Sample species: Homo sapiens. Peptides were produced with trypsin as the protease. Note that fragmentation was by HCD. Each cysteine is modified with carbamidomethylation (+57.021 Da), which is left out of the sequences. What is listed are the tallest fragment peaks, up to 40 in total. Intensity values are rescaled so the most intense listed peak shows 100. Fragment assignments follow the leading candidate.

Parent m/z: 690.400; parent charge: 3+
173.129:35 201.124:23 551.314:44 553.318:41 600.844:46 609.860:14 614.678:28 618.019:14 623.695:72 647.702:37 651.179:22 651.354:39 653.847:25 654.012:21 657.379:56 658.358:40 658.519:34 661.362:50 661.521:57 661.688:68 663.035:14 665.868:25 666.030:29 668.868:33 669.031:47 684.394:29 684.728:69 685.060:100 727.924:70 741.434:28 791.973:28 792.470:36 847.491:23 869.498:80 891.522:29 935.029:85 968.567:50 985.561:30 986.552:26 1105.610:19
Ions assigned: y6+ 741.434, y7+ 869.498, y8+ 968.567, y9++ 553.318, y10++ 609.860, y12++ 727.924, y13++ 791.973, y15++ 891.522, y16++ 935.029, y16+++ 623.695, y17++ 985.561, y17+++ 657.379, b2+ 201.124, b10++ 551.314, b11++ 600.844, b15-H2O++ 847.491, a2+ 173.129, precursor-H2O+++ 684.394, precursor-NH3+++ 684.728, precursor-NH3+++ iso1 685.060, y13++ iso1 792.470
Proposed peptide: VTSAQKHVLHVQLNRPNK, probability 0.99
PTMs: none | Theoretical neutral mass: 2068.1654 Da | Backbone bonds with an ion: 10 of 17 | Organism: Homo sapiens | Precursor neutral mass: 2068.178 Da